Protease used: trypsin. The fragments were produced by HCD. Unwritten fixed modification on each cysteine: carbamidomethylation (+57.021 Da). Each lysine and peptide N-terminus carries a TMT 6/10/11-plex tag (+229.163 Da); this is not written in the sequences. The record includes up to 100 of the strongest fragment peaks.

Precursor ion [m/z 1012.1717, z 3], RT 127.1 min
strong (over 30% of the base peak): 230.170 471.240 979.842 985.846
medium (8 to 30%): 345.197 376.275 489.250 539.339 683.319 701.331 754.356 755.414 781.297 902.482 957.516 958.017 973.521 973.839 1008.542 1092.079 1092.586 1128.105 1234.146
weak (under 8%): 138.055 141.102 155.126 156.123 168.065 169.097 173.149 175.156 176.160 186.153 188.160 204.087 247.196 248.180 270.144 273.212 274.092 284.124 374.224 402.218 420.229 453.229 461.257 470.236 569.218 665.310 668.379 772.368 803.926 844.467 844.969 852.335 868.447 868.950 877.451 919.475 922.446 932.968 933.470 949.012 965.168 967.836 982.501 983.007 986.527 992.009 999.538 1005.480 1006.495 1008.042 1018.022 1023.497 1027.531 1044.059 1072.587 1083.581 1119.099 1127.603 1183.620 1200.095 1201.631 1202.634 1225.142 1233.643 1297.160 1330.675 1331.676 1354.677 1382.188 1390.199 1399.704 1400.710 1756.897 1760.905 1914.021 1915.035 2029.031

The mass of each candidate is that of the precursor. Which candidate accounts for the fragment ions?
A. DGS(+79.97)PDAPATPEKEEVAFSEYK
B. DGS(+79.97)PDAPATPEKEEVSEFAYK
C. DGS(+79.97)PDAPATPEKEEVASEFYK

DGS(+79.97)PDAPATPEKEEVAFSEYK, labeled A.

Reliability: 99%
What each peak is: whole tag at 230.170, internal PAT at 270.144, internal PDA at 284.124, b1 at 345.197, a2 at 374.224, y1 at 376.275, b2 at 402.218, b3-98 at 471.240, y2 at 539.339, b3 at 569.218, y3 at 668.379, b5-98 at 683.319, b6-98 at 754.356, y4 at 755.414, b5 at 781.297, b12-98^2 at 803.926, y10^2 at 844.467, y10^2 13C at 844.969, b6 at 852.335, b13-98^2 at 868.447, b13-98^2 13C at 868.950, y5 at 902.482, b8-98 at 922.446, b14-98^2 at 932.968, b14-98^2 13C at 933.470, y12^2 at 957.516, y12^2 13C at 958.017, y6 at 973.521, b15-98^2 at 982.501, prec-17^3 at 1006.495, y13^2 at 1008.042, y13^2 13C at 1008.542, b16-98^2 at 1018.022, b9-98 at 1023.497, y7 at 1072.587, y15-17^2 at 1083.581, y15^2 at 1092.079, y15^2 13C at 1092.586, y16-17^2 at 1119.099, y16^2 at 1127.603, y8-18 at 1183.620, y8 at 1201.631, y8 13C at 1202.634, y18^2 at 1233.643, y9 at 1330.675, y9 13C at 1331.676, y12 at 1914.021, y12 13C at 1915.035